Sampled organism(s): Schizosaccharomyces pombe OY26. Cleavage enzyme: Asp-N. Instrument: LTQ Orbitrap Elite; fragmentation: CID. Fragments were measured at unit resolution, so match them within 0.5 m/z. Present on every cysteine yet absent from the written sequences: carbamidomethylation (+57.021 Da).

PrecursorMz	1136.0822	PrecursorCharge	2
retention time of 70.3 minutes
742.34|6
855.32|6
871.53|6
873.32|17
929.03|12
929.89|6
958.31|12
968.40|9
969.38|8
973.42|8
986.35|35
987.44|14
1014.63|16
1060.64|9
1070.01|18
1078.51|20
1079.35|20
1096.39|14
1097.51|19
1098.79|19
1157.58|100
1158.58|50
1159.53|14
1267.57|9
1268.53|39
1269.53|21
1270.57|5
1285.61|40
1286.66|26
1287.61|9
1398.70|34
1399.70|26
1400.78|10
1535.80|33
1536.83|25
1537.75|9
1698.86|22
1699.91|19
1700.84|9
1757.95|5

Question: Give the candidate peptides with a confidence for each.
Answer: DEKTVYHIQPSGRFVVGGPQG - 99%

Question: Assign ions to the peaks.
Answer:
mz,ion
1157.58,y12
1158.58,y12 iso1
1285.61,y13
986.35,b8
1398.70,y14
1535.80,y15
1399.70,y14 iso1
1286.66,y13 iso1
1536.83,y15 iso1
1698.86,y16
1078.51,y20^2+
1699.91,y16 iso1
1098.79,b20^2+
1097.51,b9-NH3
873.32,b7
1096.39,b9-H2O
987.44,b8 iso1
929.03,b16^2+
968.40,b8-H2O
1267.57,y13-H2O
1060.64,y11
973.42,y10
855.32,b7-H2O
742.34,y8-H2O
1757.95,b15